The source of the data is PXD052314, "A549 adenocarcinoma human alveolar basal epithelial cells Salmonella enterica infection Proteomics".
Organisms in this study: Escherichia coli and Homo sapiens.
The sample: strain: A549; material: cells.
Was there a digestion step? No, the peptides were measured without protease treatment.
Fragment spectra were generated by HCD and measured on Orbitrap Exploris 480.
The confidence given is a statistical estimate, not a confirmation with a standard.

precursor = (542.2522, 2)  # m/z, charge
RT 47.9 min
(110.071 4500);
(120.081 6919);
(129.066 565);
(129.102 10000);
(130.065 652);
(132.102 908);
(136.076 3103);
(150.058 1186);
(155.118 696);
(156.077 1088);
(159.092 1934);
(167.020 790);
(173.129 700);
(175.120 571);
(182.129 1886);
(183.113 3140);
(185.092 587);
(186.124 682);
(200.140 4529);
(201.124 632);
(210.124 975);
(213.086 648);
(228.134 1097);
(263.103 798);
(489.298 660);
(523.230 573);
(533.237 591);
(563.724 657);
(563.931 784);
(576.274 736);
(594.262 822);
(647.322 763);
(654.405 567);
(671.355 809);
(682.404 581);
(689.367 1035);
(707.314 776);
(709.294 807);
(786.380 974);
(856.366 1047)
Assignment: QVFDAKNMM (prob. 99%)
Modifications: none
Formula: C46H74N12O14S2
Theoretical neutral mass: 1082.4889 Da
Cleavages seen: 6 of 8
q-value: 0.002
Protein: Tubulin beta chain (TUBB, P07437)
Measured neutral mass: 1082.490 Da
Order not fixed by the main ion series: Q1-V2, N7-M8
Peaks accounted for:
- imm. F, 120.081
- a2, 200.140
- y1, 150.058
- b2, 228.134
- y7, 856.366
- b6, 689.367
- b2-H2O, 210.124
- b7-NH3, 786.380
- y5, 594.262
- b6-H2O, 671.355
- y6, 709.294
- parent-H2O^2, 533.237
- y4, 523.230